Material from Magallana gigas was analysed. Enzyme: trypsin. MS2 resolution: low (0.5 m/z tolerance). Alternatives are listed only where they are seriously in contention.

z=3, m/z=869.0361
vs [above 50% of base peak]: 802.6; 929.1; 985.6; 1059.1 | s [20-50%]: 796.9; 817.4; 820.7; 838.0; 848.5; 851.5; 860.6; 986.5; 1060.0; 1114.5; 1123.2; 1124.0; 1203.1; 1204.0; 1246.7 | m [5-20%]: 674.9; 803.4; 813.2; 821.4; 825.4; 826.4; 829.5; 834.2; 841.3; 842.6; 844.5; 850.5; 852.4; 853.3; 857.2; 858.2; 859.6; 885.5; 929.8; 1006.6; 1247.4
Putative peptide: ISC(cam)QFLSEYEGDDGDENEVRDK
Certainty: 90%
Mods: carbamidomethylation on C3 | Formula: C107H161N29O45S | Bonds covered: 8 of 21 | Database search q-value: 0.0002
Peak assignments:
674.9	y12(2+)
802.6	y20(3+)
885.5	y15(2+)
929.1	y16(2+)
985.6	y17(2+)
1059.1	y18(2+)
1123.2	y19(2+)
1203.1	y20(2+)
1246.7	y21(2+)